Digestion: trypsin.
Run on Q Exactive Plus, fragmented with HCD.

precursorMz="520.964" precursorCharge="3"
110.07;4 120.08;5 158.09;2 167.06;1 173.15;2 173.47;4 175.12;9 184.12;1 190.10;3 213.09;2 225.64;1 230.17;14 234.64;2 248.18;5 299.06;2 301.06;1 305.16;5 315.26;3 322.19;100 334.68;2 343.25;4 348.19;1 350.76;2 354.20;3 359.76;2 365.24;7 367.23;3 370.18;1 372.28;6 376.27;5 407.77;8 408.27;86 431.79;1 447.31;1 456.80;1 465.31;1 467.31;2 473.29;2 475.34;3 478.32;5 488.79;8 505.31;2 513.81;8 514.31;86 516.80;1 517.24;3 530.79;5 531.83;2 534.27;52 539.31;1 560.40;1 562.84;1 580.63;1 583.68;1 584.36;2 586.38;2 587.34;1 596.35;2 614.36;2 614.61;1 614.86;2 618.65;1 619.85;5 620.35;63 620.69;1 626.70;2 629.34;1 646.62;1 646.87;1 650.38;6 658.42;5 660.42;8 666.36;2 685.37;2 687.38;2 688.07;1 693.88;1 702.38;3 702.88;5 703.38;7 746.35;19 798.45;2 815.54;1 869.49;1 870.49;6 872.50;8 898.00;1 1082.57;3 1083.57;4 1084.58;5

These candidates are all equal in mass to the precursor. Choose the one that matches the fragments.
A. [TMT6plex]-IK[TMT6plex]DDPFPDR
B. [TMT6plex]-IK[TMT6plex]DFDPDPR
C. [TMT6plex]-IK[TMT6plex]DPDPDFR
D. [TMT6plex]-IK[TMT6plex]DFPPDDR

The answer is C, [TMT6plex]-IK[TMT6plex]DPDPDFR.

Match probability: 99%
Fragment ions: Imm-F = 120.08 | y1-NH3 = 158.09 | y1 = 175.12 | int. DP = 213.09 | whole tag = 230.17 | y2-NH3 = 305.16 | a1 = 315.26 | y2 = 322.19 | b1 = 343.25 | b2 2+ = 350.76 | b3 2+ = 408.27 | b4 2+ = 456.80 | int. K[TMT6plex]D = 473.29 | b5 2+ = 514.31 | y4-NH3 = 517.24 | y4 = 534.27 | b6 2+ = 562.84 | b7 2+ = 620.35 | b8-NH3 2+ = 685.37 | b8 2+ = 693.88 | y6 = 746.35 | b3 = 815.54